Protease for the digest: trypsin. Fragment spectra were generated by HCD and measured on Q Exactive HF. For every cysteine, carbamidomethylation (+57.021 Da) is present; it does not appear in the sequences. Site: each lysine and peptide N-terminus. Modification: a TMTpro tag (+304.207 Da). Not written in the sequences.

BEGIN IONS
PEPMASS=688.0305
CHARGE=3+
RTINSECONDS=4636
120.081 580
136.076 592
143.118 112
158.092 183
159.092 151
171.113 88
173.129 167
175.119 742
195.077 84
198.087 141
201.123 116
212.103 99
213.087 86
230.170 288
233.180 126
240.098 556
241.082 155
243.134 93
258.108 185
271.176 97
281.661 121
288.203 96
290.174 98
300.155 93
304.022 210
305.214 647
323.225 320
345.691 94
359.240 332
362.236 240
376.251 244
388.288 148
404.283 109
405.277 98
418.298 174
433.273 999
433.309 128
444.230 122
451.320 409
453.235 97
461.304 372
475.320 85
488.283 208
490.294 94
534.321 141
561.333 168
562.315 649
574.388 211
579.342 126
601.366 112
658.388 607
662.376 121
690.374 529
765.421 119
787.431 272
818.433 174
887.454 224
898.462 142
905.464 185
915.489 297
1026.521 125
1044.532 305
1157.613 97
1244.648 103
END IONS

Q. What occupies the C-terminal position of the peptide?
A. Arginine, symbol R.

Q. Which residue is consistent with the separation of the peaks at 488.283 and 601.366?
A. They sit 113.083 apart, and that matches leucine or isoleucine (L/I) (residue mass 113.084).

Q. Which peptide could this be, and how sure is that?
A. QEQQSLEQEGLEALR
Conf.: 0.99
Next best: none close

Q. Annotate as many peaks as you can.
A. 143.118 = GL-CO internal, 158.092 = y1-NH3, 171.113 = GL internal, 173.129 = SL-CO internal, 175.119 = y1, 201.123 = SL internal, 240.098 = EQ-H2O internal, 243.134 = LE internal, 258.108 = EQ internal, 271.176 = y2-NH3, 288.203 = y2, 300.155 = EGL internal, 305.214 = tag ion, 359.240 = y3, 405.277 = a1, 433.273 = b1, 488.283 = y4, 534.321 = a2, 562.315 = b2, 601.366 = y5, 658.388 = y6, 662.376 = a3, 690.374 = b3, 787.431 = y7, 818.433 = b4, 887.454 = b5-H2O, 898.462 = y8-NH3, 905.464 = b5, 915.489 = y8, 1026.521 = y9-H2O, 1044.532 = y9, 1157.613 = y10, 1244.648 = y11